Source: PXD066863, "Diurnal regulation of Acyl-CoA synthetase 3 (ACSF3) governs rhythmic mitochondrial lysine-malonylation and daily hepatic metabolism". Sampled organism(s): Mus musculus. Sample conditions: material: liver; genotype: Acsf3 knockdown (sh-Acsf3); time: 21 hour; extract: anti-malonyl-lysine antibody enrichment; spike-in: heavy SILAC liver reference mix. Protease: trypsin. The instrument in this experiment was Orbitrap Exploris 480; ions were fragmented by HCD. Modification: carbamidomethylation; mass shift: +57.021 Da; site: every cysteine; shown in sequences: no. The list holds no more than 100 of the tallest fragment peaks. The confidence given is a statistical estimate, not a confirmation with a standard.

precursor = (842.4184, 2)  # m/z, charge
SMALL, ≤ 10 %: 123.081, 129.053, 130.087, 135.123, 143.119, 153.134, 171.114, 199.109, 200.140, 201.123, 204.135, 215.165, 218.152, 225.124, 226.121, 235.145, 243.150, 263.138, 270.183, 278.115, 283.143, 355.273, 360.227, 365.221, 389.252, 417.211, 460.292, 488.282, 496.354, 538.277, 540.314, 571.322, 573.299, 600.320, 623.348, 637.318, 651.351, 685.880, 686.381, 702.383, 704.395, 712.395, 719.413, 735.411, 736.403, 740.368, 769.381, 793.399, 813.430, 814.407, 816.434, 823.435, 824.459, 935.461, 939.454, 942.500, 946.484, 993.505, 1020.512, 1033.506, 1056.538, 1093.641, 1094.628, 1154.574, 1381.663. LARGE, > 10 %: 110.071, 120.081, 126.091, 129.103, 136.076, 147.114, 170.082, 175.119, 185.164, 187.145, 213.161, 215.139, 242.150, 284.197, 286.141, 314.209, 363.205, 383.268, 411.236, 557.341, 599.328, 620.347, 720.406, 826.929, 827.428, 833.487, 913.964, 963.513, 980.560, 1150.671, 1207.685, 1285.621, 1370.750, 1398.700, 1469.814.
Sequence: AK(+86.00)LDNNTELSFFAK (0.90)
Modifications: malonylation on K2
Formula: C75H114N18O26
Precursor error: +4.2 ppm
Explained intensity: 13%
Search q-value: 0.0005
Protein: Isocitrate dehydrogenase [NADP] cytoplasmic (Idh1, O88844)
Location: 344-357
Residues whose order the peaks leave open: A1-K2, D4-N5, T7-L9, S10-F11
Peaks accounted for: 120.081 imm. F | 129.103 y(1)-18 | 130.087 y(1)-17 | 147.114 y(1) | 200.140 y(2)-18 | 201.123 y(2)-17 | 218.152 y(2) | 286.141 b(2) | 365.221 y(3) | 599.328 y(5) | 823.435 y(7)-18 | 942.500 y(8) | 1056.538 y(9) | 1285.621 y(11) | 1381.663 y(12)-17 | 1398.700 y(12)